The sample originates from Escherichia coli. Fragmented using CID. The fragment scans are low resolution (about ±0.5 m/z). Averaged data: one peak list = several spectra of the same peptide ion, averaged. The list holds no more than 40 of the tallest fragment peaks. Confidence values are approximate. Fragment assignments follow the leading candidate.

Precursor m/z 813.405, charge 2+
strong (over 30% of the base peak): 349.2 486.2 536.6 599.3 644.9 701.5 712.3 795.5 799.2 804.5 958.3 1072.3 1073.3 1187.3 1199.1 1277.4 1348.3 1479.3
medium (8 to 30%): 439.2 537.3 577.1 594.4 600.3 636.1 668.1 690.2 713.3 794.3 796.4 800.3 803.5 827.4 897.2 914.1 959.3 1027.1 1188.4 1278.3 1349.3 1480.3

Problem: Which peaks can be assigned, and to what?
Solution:
  349.2 y3+
  486.2 y4+
  599.3 y5+
  712.3 y6+
  827.4 y7+
  958.3 y8+
  1072.3 y9+
  536.6 y9++
  1187.3 y10+
  594.4 y10++
  644.9 y11++
  701.5 y12++
  439.2 b4+
  668.1 b6+
  799.2 b7+
  914.1 b8+
  1027.1 b9+
  1277.4 b11+
  1348.3 b12+
  1479.3 b13+
  897.2 b8-NH3+
  804.5 precursor-H2O++
  600.3 y5+ isotope
  713.3 y6+ isotope
  800.3 b7+ isotope
  959.3 y8+ isotope
  1073.3 y9+ isotope
  1188.4 y10+ isotope
  1278.3 b11+ isotope
  1349.3 b12+ isotope
  1480.3 b13+ isotope

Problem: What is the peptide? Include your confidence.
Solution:
#1 Q(-17.03)LLTDNMDILHAMK (confident)

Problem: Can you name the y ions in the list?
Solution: y3, y4, y5, y6, y7, y8, y9, y10, y11 and y12.

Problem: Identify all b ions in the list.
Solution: b4, b6, b7, b8, b9, b11, b12 and b13.